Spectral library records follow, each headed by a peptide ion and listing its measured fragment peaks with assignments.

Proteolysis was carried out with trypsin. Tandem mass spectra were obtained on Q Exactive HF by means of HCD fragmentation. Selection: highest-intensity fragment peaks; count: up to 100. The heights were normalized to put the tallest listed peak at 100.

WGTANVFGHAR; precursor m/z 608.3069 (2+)
120.08(37.6) [Imm-F]
129.07(3.6)
129.10(11.1)
130.07(34.0)
130.08(5.5)
132.08(15.2)
134.04(3.6)
136.08(22.3)
141.07(2.5) [int(GT-H2O)]
143.12(4.0)
144.08(3.4)
145.10(4.3) [int(TA-CO)]
147.11(8.4)
155.08(2.3) [int(TA-H2O)]
157.13(2.5)
158.09(3.7) [y1-NH3]
159.08(3.7) [int(GT)]
159.09(100.0) [Imm-W]
169.13(2.6)
170.06(22.6)
171.09(2.3)
171.11(3.2)
173.09(4.2) [int(TA)]
173.13(21.2)
175.12(21.6) [y1]
183.15(2.9)
186.09(7.9) [int(AN)]
186.12(5.5) [int(NV-CO)]
187.14(10.9)
190.15(4.1)
193.10(3.2)
197.13(5.9)
198.12(4.2)
199.09(3.7)
199.18(11.2)
200.14(2.5)
201.12(13.1)
212.10(4.0)
214.12(2.2) [int(NV)]
215.14(12.1)
226.12(16.4)
227.08(11.7)
227.18(4.8)
228.64(2.9)
231.10(3.8)
244.11(19.5) [b2]
246.16(9.9) [y2]
247.13(11.7)
249.12(2.1)
256.11(7.2)
260.20(2.2)
282.12(4.0)
284.10(2.6)
285.16(2.1) [int(ANV)]
287.14(2.7) [int(TAN)]
301.13(2.8)
310.12(5.3)
314.21(2.5)
318.18(4.5)
327.14(6.6) [b3-H2O]
328.13(4.8)
339.20(4.5)
342.16(2.9) [int(FGH)]
345.16(13.3) [b3]
355.14(3.1)
366.19(2.9) [y3-NH3]
368.19(2.7)
381.15(2.6)
383.22(4.7) [y3]
398.18(3.1) [b4-H2O]
423.21(2.5) [y4-NH3]
427.23(2.4)
440.24(21.0) [y4]
467.21(3.9)
496.25(3.1)
513.21(4.4) [b5-NH3]
548.32(3.3)
570.28(3.7) [y5-NH3]
587.31(51.1) [y5]
597.29(4.2)
627.35(3.5)
639.31(2.7)
642.32(2.8)
657.32(2.2)
686.37(19.4) [y6]
779.43(2.2)
783.39(3.5) [y7-NH3]
786.40(5.8)
800.41(31.5) [y7]
811.41(2.3)
839.43(4.5)
854.42(2.1) [y8-NH3]
857.44(2.8)
871.45(18.2) [y8]
877.49(2.8)
878.49(3.3)
972.50(12.5) [y9]
990.55(4.6)
1011.51(3.5) [y10-H2O]
1029.52(23.3) [y10]
ID confidence: 99%